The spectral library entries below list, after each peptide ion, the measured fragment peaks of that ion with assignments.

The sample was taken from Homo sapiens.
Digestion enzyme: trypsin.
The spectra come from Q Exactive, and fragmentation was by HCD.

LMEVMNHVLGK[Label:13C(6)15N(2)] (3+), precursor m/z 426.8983
102.056, 8 "Imm-E"
104.053, 39 "Imm-M"
110.072, 14 "Imm-H"
120.081, 8
124.112, 9
136.076, 21
137.104, 12
137.117, 21 "y1-H2O"
155.128, 17 "y1"
157.134, 3
169.134, 100
183.113, 13
188.074, 10
194.139, 7 "y2-H2O"
197.129, 5
201.124, 38
203.123, 7
209.140, 4
211.108, 4
212.149, 34 "y2"
217.137, 50 "a2"
229.118, 8
233.096, 18
237.135, 4
242.150, 4
245.132, 10 "b2"
249.160, 3
252.109, 7
261.091, 28
325.233, 15 "y3"
333.695, 3
334.194, 6
338.205, 6 "y6(2+)"
351.174, 6
360.158, 7 "MEV internal"
383.150, 12 "MNH internal"
403.727, 10 "y7(2+)"
424.301, 7 "y4"
453.260, 7 "y8(2+)"
454.222, 4
464.262, 4 "NHVL internal"
470.261, 4
482.218, 15 "VMNH internal"
495.338, 5
508.775, 15 "y9-H2O(2+)"
517.780, 4 "y9(2+)"
561.362, 11 "y5"
565.261, 4
565.346, 4
577.355, 5
581.287, 6
583.797, 3
593.248, 8
595.300, 6
611.258, 5
667.378, 4
675.404, 14 "y6"
692.314, 5
710.328, 3
789.408, 4
805.410, 3
806.444, 25 "y7"
905.512, 10 "y8"
906.502, 4
Reliability: 0.99